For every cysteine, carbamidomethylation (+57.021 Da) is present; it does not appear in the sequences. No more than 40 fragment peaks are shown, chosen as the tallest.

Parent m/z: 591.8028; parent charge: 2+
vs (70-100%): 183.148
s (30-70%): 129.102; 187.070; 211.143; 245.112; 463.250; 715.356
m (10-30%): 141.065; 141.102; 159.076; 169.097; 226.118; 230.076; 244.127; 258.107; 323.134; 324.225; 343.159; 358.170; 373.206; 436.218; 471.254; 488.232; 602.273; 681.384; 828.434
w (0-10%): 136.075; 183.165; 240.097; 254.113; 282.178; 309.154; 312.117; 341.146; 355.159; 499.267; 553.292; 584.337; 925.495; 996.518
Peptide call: ADAPILNDKPE (secure, 99%)
Chemical formula: C51H83N13O19
Matched intensity: 76%
Cleavages seen: 8 of 10
Annotation: internal-AP-CO at 141.10; a_2 at 159.08; internal-AP at 169.10; internal-PI-CO at 183.15; b_2 at 187.07; internal-PI at 211.14; internal-ND at 230.08; b_3-H2O at 240.10; internal-DK at 244.13; y_2 at 245.11; b_3 at 258.11; internal-API at 282.18; internal-PIL at 324.23; internal-LND at 343.16; b_4 at 355.16; internal-NDK at 358.17; y_3 at 373.21; y_8²⁺ at 463.25; internal-LNDK at 471.25; y_4 at 488.23; internal-PILND at 553.29; y_5 at 602.27; y_6 at 715.36; y_7 at 828.43; y_8 at 925.50

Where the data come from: Cleaved with trypsin. Instrument: Q Exactive; fragmentation: HCD.